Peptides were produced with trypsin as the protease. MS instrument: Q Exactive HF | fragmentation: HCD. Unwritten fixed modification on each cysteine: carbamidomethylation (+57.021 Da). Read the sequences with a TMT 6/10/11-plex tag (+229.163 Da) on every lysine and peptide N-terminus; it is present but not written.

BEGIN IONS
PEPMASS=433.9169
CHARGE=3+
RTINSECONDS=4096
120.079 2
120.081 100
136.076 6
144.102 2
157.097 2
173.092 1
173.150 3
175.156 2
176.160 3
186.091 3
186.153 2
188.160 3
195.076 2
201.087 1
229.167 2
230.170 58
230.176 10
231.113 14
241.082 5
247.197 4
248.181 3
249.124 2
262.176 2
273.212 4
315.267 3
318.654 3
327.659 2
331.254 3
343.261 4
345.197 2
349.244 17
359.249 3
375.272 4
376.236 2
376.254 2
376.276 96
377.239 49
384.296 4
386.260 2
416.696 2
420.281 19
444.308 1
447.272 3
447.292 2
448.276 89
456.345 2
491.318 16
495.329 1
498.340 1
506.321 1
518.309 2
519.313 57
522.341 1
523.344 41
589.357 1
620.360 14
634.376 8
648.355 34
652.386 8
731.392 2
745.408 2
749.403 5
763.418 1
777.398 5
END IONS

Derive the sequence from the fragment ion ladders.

The precursor is at m/z 433.9169, its charge is 3+, and its neutral mass is 1298.729 Da.

y ions, from the C-terminus, starting at water plus a proton (19.018):
y1 376.276: +357.258 = K(+229.16)
y2 523.344: +147.068 = F
y3 652.386: +129.042 = E
What is left from the last y ion to MH+: 647.35 = an open gap

Starting from a proton (1.007), the b series reads from the N-terminus:
b1 377.239: +376.232 = F with the terminal +229.16
b2 448.276: +71.037 = A
b3 519.313: +71.037 = A
b4 648.355: +129.042 = E
b5 777.398: +129.043 = E
From: last b ion; to: whole peptide (MH+ - H2O); difference: 504.33 = a gap consistent with F + K(+229.16)

The matched sequence, FAAEEFK, has a theoretical mass of 1298.728 Da.

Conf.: firm, 99%
Ions assigned:
| m/z | ion |
|---|---|
| 120.081 | Imm-F |
| 173.092 | internal-AE-CO |
| 201.087 | internal-AE |
| 230.170 | cleaved tag |
| 262.176 | y2++ |
| 349.244 | a1 |
| 359.249 | y1-NH3 |
| 376.276 | y1 |
| 377.239 | b1 |
| 420.281 | a2 |
| 448.276 | b2 |
| 491.318 | a3 |
| 506.321 | y2-NH3 |
| 519.313 | b3 |
| 523.344 | y2 |
| 620.360 | a4 |
| 634.376 | y3-H2O |
| 648.355 | b4 |
| 652.386 | y3 |
| 749.403 | a5 |
| 763.418 | y4-H2O |
| 777.398 | b5 |